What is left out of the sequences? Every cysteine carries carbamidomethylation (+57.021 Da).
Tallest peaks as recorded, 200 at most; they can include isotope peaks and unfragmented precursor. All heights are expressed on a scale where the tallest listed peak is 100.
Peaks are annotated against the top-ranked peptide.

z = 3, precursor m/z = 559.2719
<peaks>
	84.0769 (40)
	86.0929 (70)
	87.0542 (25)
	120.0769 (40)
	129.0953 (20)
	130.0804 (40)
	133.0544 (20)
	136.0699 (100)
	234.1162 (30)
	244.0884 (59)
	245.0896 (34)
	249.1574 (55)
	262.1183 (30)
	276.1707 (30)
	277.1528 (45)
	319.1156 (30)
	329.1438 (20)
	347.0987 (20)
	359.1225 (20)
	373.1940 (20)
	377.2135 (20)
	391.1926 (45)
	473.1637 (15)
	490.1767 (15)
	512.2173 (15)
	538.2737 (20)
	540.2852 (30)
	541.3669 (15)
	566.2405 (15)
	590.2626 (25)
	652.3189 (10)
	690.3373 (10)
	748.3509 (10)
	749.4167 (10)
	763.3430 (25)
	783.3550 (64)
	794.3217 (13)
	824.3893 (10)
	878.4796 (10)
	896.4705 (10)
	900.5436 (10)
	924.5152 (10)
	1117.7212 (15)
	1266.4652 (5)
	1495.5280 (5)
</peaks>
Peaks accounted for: 377.2135 y3 +TEK, 540.2852 y4 +Y, 783.3550 y6 +DQ, 896.4705 y7 +L, 277.1528 b2 +YL, 391.1926 b3 +N, 538.2737 b4 +F, 652.3189 b5 +N, 262.1183 y4-NH3 2+, 748.3509 y12-NH3 2+, 373.1940 b3-H2O, 763.3430 b6-NH3, 249.1574 a2, 87.0542 immonium N
Proposed sequence: YLNFNQLDQYTEK
ID confidence: secure
Monoisotopic mass: 1674.7890 Da
Error: +2.9 ppm
Explained intensity: 35%
Bond coverage: 8 of 12
Observed mass: 1674.794 Da
Order taken from the database: Y1-L2, D8-Q9, T11-K13

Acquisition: The enzyme used for digestion was trypsin.